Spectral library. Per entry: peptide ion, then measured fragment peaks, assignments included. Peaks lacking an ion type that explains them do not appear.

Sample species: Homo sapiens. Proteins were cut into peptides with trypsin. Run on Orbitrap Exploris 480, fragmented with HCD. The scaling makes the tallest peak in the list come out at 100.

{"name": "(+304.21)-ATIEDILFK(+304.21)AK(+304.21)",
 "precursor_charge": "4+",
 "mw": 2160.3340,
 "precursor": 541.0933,
 "mzs": [120.080, 201.123, 227.066, 229.118, 233.164, 245.076, 261.159, 261.681, 305.214, 348.256, 358.160, 376.250, 451.319, 459.287, 477.298, 477.832, 504.345, 522.356, 551.366, 562.387, 572.371, 580.376, 590.382, 607.908, 664.450, 693.460, 719.424, 721.964, 816.438, 834.450, 919.540, 947.534, 1060.611],
 "intensities": [17.41, 4.90, 5.63, 1.57, 5.29, 8.02, 1.96, 1.73, 15.67, 2.32, 4.03, 9.89, 22.56, 6.64, 28.98, 38.09, 1.97, 32.84, 67.19, 2.93, 3.55, 9.55, 29.69, 40.28, 4.12, 5.76, 10.50, 5.23, 2.49, 100.00, 2.17, 22.52, 3.21],
 "assignment": ["imm(F)", "internal-DI-CO", "internal-ED-H2O", "internal-DI", "internal-LF-CO", "internal-ED", "internal-LF", "y2++", "whole tag", "a1", "internal-IED", "b1", "y1", "b2-H2O", "b2", "y3++", "y2-H2O", "y2", "y4++", "a3", "b3-H2O", "internal-FK(+304.21)", "b3", "y5++", "y6++", "internal-LFK(+304.21)", "b4", "y7++", "b5-H2O", "b5", "a6", "b6", "b7"]}
How sure: high

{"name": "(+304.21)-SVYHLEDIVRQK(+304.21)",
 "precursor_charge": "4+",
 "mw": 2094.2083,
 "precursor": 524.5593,
 "mzs": [110.071, 136.075, 223.154, 251.149, 273.133, 301.128, 305.213, 358.160, 392.245, 396.220, 451.318, 452.762, 463.318, 473.304, 474.317, 481.284, 491.313, 517.284, 531.831, 562.351, 574.797, 579.377, 587.346, 596.352, 626.381, 631.339, 652.894, 654.375, 718.451, 721.422, 791.434, 802.955, 852.491],
 "intensities": [100.00, 27.76, 3.68, 3.83, 2.44, 2.92, 8.03, 2.97, 13.26, 25.76, 6.53, 4.07, 5.78, 5.45, 11.01, 14.23, 34.47, 4.31, 8.17, 2.22, 12.30, 4.22, 2.82, 35.47, 9.74, 2.05, 47.92, 69.58, 3.67, 16.72, 4.29, 7.45, 2.26],
 "assignment": ["imm(H)", "imm(Y)", "internal-HL-CO", "internal-HL", "internal-YH-CO", "internal-YH", "whole tag", "internal-LED", "b1", "b4++", "y1", "b5++", "a2", "b2-H2O", "y5++", "y9+++", "b2", "b6++", "y6++", "y2-NH3", "b7++", "y2", "y7-H2O++", "y7++", "a3", "b8++", "y8++", "b3", "y3-NH3", "y9++", "b4", "y10++", "y11++"]}
How sure: high